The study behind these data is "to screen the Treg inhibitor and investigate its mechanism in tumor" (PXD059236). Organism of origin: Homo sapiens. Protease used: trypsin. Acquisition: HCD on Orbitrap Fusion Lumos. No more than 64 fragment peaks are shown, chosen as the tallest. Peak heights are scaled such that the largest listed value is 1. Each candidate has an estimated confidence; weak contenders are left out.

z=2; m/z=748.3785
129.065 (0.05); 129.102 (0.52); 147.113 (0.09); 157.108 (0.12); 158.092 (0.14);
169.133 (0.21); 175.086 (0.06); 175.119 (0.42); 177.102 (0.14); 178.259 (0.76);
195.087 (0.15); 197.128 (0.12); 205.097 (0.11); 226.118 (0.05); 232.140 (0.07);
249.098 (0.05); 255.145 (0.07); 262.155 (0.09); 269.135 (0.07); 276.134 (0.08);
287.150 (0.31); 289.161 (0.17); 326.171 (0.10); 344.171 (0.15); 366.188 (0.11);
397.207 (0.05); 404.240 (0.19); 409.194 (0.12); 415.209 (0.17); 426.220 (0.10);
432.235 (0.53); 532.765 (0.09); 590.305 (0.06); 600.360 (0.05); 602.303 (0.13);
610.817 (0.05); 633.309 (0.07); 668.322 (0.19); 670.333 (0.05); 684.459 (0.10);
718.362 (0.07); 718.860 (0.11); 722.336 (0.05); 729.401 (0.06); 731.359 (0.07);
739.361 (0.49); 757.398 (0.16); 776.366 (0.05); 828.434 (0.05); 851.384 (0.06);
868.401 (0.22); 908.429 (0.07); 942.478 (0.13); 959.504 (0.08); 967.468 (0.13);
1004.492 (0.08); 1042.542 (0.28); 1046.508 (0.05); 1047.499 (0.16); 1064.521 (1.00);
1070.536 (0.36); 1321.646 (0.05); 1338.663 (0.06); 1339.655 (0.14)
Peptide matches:
1. AGFRPVEAGGQHGGR (99%)
PTMs: none
Elemental formula: C63H98N24O19
Calculated mass: 1494.7440 Da
Share of listed intensity explained: 66%
Organism: Homo sapiens
Residues the ladder does not order: A1-G2
Ion assignments:
m/z 175.119: y1
m/z 232.140: y2
m/z 289.161: y3
m/z 426.220: y4
m/z 668.322: y7
m/z 739.361: y8
m/z 868.401: y9
m/z 967.468: y10
m/z 1064.521: y11
m/z 532.765: y11++
m/z 610.817: y12++
m/z 129.065: b2
m/z 276.134: b3
m/z 432.235: b4
m/z 757.398: b7
m/z 828.434: b8
m/z 942.478: b10
m/z 1070.536: b11
m/z 1321.646: b14
m/z 157.108: y1-H2O
m/z 158.092: y1-NH3
m/z 409.194: y4-NH3
m/z 722.336: y8-NH3
m/z 1046.508: y11-H2O
m/z 1047.499: y11-NH3
m/z 602.303: y12-NH3++
m/z 415.209: b4-NH3
m/z 404.240: a4
m/z 729.401: a7
m/z 1042.542: a11
m/z 169.133: PV-CO internal
m/z 177.102: GF-CO internal
m/z 195.087: HG internal
m/z 197.128: PV internal
m/z 205.097: GF internal
m/z 326.171: PVE internal
m/z 397.207: PVEA internal